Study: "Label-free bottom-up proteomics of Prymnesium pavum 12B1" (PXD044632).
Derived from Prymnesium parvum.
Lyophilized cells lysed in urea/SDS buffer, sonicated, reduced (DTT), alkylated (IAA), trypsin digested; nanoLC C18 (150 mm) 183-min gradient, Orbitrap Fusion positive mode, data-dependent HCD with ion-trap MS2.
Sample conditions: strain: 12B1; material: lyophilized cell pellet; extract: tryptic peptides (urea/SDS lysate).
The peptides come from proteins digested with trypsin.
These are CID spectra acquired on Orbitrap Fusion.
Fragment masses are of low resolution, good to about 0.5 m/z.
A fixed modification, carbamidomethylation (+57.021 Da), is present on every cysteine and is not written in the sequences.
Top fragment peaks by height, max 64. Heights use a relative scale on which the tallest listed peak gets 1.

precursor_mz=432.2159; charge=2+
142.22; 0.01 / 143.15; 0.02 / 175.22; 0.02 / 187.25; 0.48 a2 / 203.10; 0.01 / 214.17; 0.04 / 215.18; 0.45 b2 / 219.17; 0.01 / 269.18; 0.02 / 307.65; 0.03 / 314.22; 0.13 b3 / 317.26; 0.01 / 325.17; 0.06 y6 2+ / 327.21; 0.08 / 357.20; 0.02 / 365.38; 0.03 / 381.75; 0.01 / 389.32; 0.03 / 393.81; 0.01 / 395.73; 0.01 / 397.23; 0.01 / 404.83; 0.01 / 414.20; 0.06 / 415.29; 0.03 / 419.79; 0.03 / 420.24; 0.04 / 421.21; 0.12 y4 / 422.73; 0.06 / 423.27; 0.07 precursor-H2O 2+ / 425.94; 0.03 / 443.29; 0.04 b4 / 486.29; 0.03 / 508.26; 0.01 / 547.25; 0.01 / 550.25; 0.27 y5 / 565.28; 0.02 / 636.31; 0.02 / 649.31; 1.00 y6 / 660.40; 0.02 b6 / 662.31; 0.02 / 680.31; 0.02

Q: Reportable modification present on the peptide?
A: No modifications to list.

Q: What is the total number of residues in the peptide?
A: 8 amino acid residues.

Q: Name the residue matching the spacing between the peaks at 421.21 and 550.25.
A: The separation is 129.04, consistent with glutamate (E) at residue mass 129.04.

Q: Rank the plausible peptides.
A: TLVEGCGK
How sure: almost certain, 99%

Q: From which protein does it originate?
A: Malate dehydrogenase (AB1Y20_004285, A0AB34IXR5), residues 128 to 135.

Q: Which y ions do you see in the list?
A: y4, y5 and y6.

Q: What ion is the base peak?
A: Ion: y6. m/z: 649.31. Corresponds to the last 6 residues (VEGCGK), charge 1+.

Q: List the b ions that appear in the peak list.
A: b2, b3, b4 and b6.